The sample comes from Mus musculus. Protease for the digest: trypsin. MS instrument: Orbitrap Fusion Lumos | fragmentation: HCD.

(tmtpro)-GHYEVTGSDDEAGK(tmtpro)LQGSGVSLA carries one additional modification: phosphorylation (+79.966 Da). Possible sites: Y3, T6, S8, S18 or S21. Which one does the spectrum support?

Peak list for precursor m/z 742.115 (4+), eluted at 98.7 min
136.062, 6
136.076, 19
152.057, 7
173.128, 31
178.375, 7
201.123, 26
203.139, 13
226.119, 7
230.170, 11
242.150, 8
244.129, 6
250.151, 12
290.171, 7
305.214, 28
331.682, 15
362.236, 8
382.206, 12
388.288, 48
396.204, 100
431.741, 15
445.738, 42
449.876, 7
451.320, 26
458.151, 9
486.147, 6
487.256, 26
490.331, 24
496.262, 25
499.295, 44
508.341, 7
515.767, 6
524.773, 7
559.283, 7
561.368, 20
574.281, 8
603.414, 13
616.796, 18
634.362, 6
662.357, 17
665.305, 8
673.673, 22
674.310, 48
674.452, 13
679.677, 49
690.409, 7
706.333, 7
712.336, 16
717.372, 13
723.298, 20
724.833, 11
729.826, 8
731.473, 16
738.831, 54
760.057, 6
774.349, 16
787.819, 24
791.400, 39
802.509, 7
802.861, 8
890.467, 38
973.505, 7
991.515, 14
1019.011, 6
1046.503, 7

Evidence: b6^2+ at 496.262, b7^2+ at 524.773 and b6 at 991.515. Fits S8. Does not fit T6. ion(s): b4^2+ at 396.204, b5^2+ at 445.738 and b4 at 791.400 | fits: S8 | does not fit: Y3. Placement on S8 fits b14^3+ at 712.336, b10^2+ at 723.298 and b11^2+ at 787.819; placement on S18 does not. Assigned site S8: (tmtpro)-GHYEVTGS(ph)DDEAGK(tmtpro)LQGSGVSLA.

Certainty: confident, 98%
Matched peaks: 136.08 -> imm. Y, 173.13 -> VT-28 internal, 201.12 -> VT internal, 203.14 -> y2, 226.12 -> SGV-18 internal, 242.15 -> LQ internal, 244.13 -> SGV internal, 250.15 -> b2^2+, 290.17 -> y3, 305.21 -> cleaved tag, 331.68 -> b3^2+, 362.24 -> b1, 396.20 -> b4^2+, 445.74 -> b5^2+, 487.26 -> b6-18^2+, 490.33 -> GK(tmtpro) internal, 496.26 -> b6^2+, 499.30 -> b2, 515.77 -> b7-18^2+, 524.77 -> b7^2+, 559.28 -> b8-98^2+, 561.37 -> AGK(tmtpro) internal, 603.41 -> GK(tmtpro)L internal, 616.80 -> b9-98^2+, 634.36 -> a3, 662.36 -> b3, 674.31 -> b10-98^2+, 674.45 -> K(tmtpro)LQ internal, 690.41 -> EAGK(tmtpro) internal, 712.34 -> b14^3+, 723.30 -> b10^2+, 731.47 -> GK(tmtpro)LQ internal, 738.83 -> b11-98^2+, 774.35 -> b12-98^2+, 787.82 -> b11^2+, 791.40 -> b4, 802.86 -> b13-98^2+, 890.47 -> b5, 973.51 -> b6-18, 991.52 -> b6, 1019.01 -> b14-98^2+